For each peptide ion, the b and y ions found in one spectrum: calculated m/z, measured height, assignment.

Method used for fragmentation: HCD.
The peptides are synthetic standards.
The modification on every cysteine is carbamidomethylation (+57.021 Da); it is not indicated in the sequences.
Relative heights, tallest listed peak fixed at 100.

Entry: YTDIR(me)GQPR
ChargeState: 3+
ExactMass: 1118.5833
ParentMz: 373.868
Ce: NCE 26
peaks:
  175.12: 1  # y1
  265.12: 2  # b2
  272.17: 3  # y2
  314.19: 3  # y5^2
  370.73: 100  # y6^2
  428.24: 47  # y7^2
  457.25: 6  # y4
  478.77: 81  # y8^2

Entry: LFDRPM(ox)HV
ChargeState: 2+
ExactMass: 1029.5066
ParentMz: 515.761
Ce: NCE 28
peaks:
  118.09: 17  # y1
  255.15: 40  # y2
  261.16: 21  # b2
  328.17: 19  # y5^2
  376.19: 11  # b3
  385.68: 6  # y6^2
  388.69: 5  # b6^2
  457.22: 100  # b7^2
  459.22: 45  # y7^2
  499.23: 14  # y4
  532.29: 21  # b4
  629.34: 2  # b5
  655.33: 15  # y5
  770.36: 72  # y6
  776.38: 57  # b6
  913.43: 34  # b7
  917.43: 44  # y7

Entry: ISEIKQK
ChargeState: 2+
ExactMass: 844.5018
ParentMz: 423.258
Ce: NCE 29
peaks:
  147.11: 14  # y1
  201.12: 15  # b2
  275.17: 12  # y2
  323.20: 2  # y5^2
  330.17: 8  # b3
  366.72: 31  # y6^2
  403.27: 17  # y3
  516.35: 17  # y4
  645.39: 29  # y5
  699.40: 2  # b6
  732.43: 100  # y6

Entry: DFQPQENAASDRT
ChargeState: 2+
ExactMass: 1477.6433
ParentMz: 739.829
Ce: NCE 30
peaks:
  263.10: 22  # b2
  276.17: 10  # y2
  391.16: 10  # b3
  478.23: 9  # y4
  496.23: 2  # y9^2
  544.75: 58  # y10^2
  549.26: 11  # y5
  608.78: 2  # y11^2
  620.30: 7  # y6
  734.34: 13  # y7
  863.39: 14  # y8
  991.44: 6  # y9
  1088.50: 100  # y10
  1216.56: 2  # y11

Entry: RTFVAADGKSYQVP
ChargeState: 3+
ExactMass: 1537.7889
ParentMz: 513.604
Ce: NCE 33
peaks:
  116.07: 100  # y1
  215.14: 8  # y2
  258.16: 1  # b2
  288.17: 2  # b5^2
  405.22: 9  # b3
  504.29: 23  # b4
  517.27: 5  # b10^2
  575.33: 22  # b5
  598.81: 6  # b11^2
  646.37: 14  # b6
  662.84: 6  # b12^2
  712.37: 4  # b13^2
  761.39: 17  # b7
  818.42: 10  # b8
  946.51: 6  # b9
  1033.54: 1  # b10

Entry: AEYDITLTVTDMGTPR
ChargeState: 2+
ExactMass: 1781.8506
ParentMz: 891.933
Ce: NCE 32
peaks:
  175.12: 4  # y1
  201.09: 39  # b2
  272.17: 14  # y2
  364.15: 6  # b3
  373.22: 5  # y3
  430.24: 7  # y4
  479.18: 32  # b4
  561.28: 38  # y5
  592.26: 6  # b5
  676.31: 12  # y6
  693.31: 8  # b6
  777.36: 37  # y7
  806.39: 2  # b7
  876.42: 35  # y8
  977.47: 90  # y9
  1090.56: 50  # y10
  1191.60: 100  # y11
  1304.69: 17  # y12
  1419.71: 14  # y13
  1582.78: 5  # y14

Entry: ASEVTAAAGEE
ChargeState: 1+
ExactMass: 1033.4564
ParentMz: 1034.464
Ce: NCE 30
peaks:
  148.06: 20  # y1
  288.12: 62  # b3
  334.12: 25  # y3
  387.19: 64  # b4
  405.16: 47  # y4
  476.20: 31  # y5
  488.24: 53  # b5
  559.27: 100  # b6
  630.31: 96  # b7
  701.35: 51  # b8
  758.37: 36  # b9

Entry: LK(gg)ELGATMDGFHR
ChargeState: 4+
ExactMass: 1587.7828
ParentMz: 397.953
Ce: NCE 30
peaks:
  156.59: 2  # y2^2
  175.12: 22  # y1
  243.14: 5  # b3^2
  258.64: 10  # y4^2
  288.47: 2  # y7^3
  312.18: 19  # y2
  316.15: 11  # y5^2
  356.23: 8  # b2
  381.67: 17  # y6^2
  432.20: 21  # y7^2
  459.25: 7  # y3
  467.71: 4  # y8^2
  485.27: 31  # b3
  496.22: 9  # y9^2
  516.27: 58  # y4
  598.36: 4  # b4
  631.29: 100  # y5
  655.38: 6  # b5
  726.41: 2  # b6
  762.34: 32  # y6
  863.38: 13  # y7
  934.42: 2  # y8
  991.44: 3  # y9

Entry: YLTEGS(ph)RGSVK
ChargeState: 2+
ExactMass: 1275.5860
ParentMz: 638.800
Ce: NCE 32
peaks:
  147.11: 53  # y1
  246.18: 16  # y2
  277.15: 100  # b2
  378.20: 21  # b3
  390.23: 6  # y4
  500.73: 25  # y9^2
  546.34: 12  # y5
  557.27: 14  # y10^2
  770.36: 6  # y7
  899.40: 8  # y8
  1000.45: 35  # y9
  1130.49: 10  # b10

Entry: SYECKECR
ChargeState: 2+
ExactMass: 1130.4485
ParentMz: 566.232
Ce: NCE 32
peaks:
  175.12: 9  # y1
  251.10: 47  # b2
  296.65: 3  # y4^2
  335.15: 36  # y2
  376.66: 33  # y5^2
  380.15: 14  # b3
  441.18: 30  # y6^2
  464.19: 35  # y3
  522.72: 38  # y7^2
  540.18: 2  # b4
  592.29: 40  # y4
  752.32: 79  # y5
  797.31: 7  # b6
  881.36: 100  # y6
  957.34: 2  # b7
  1044.42: 2  # y7

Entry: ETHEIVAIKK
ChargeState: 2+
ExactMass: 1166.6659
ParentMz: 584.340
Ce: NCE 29
peaks:
  147.11: 50  # y1
  275.21: 32  # y2
  368.16: 12  # b3
  459.33: 11  # y4
  469.30: 100  # y8^2
  497.20: 23  # b4
  511.29: 4  # b9^2
  519.82: 28  # y9^2
  558.40: 17  # y5
  610.28: 11  # b5
  671.48: 28  # y6
  709.35: 15  # b6
  780.39: 38  # b7
  800.52: 33  # y7
  893.47: 25  # b8
  937.58: 11  # y8